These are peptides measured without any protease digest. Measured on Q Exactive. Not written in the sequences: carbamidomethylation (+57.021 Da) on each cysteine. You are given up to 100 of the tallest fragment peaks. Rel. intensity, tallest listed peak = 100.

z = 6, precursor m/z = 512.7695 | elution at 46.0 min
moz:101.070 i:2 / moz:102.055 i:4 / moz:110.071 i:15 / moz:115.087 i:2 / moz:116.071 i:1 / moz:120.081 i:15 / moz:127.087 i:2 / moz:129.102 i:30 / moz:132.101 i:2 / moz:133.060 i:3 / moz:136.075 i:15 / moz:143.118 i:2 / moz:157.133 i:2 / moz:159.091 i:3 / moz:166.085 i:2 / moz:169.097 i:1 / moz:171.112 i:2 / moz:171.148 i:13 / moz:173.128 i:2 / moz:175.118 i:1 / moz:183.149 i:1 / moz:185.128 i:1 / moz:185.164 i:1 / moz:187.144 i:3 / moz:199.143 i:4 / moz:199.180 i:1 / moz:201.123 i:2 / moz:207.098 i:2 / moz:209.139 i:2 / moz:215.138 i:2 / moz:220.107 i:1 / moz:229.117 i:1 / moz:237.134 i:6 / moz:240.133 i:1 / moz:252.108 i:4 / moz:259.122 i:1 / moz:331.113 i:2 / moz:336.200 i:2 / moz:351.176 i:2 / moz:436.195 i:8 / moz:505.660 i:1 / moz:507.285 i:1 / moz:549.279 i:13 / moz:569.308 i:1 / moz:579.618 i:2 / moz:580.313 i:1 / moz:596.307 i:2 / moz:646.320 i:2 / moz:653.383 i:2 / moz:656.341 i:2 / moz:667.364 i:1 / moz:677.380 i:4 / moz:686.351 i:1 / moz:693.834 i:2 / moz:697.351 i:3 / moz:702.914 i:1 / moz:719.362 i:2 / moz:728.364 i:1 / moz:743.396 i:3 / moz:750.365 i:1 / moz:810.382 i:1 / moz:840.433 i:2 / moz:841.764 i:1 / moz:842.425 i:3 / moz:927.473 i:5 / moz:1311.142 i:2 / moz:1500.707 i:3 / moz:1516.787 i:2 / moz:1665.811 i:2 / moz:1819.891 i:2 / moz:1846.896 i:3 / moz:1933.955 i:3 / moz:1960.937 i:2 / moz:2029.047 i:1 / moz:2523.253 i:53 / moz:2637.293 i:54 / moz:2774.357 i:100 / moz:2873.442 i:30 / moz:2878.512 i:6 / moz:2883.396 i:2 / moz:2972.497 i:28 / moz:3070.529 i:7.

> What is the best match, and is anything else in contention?
- VVVHNPSRPWWERYQPISYKICTR, near certain, 99%

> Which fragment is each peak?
[(2774.357, "y21"), (2637.293, "y20"), (2523.253, "y19"), (2873.442, "y22"), (2972.497, "y23"), (136.075, "imm(Y)"), (110.071, "imm(H)"), (171.148, "a2"), (549.279, "y4"), (436.195, "y3"), (237.134, "int. VH"), (927.473, "y7"), (677.380, "y5"), (252.108, "int. HN"), (199.143, "b2"), (102.055, "imm(E)"), (159.091, "imm(W)"), (351.176, "int. VHN"), (101.070, "imm(Q)"), (173.128, "int. IS-CO"), (201.123, "int. IS"), (336.200, "int. VVH"), (209.139, "int. VH-CO"), (840.433, "y6"), (175.118, "y1"), (569.308, "y9 2+"), (841.764, "b20 3+"), (728.364, "y16 3+")]